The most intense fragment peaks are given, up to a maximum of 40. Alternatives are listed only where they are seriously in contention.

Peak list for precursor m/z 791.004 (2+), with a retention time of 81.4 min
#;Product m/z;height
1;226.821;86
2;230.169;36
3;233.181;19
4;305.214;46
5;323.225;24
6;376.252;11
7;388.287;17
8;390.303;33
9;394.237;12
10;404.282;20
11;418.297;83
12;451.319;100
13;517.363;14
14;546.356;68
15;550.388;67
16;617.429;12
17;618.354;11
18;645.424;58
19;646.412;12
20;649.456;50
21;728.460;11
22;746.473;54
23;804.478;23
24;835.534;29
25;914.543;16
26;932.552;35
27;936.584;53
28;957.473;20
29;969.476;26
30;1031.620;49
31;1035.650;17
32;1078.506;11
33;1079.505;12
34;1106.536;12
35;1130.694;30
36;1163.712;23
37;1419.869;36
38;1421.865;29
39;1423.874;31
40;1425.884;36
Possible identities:
1. (+304.21)-IQVTWVVK(+304.21) | 99%
Mods: a TMTpro tag on the N-terminus and a TMTpro tag on K8; Molecular formula: C63[13C]14H127N13[15N]4O17; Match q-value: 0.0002; Source protein: Uncharacterized protein (Bd0075, Q6MRK3); Location: 20-27; Organism: Bdellovibrio bacteriovorus; Neutral mass: 1579.993 Da; Stretches of unproven order: none
Assigned peaks: 305.214 [whole tag], 390.303 [a1], 418.297 [b1], 451.319 [y1], 546.356 [b2], 550.388 [y2], 617.429 [a3], 645.424 [b3], 649.456 [y3], 728.460 [b4-H2O], 746.473 [b4], 835.534 [y4], 914.543 [b5-H2O], 932.552 [b5], 936.584 [y5], 1031.620 [b6], 1035.650 [y6], 1130.694 [b7], 1163.712 [y7]

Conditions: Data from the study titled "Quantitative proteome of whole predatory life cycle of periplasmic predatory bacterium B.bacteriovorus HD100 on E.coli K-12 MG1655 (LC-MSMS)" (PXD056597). organism=Bdellovibrio bacteriovorus HD100. Sample conditions: strain: HD100 and K-12 MG1655; material: cell pellet; genotype: wild type; medium: Ca/HEPES buffer. The digestion used trypsin. What were the spectra measured on? Orbitrap Fusion Lumos.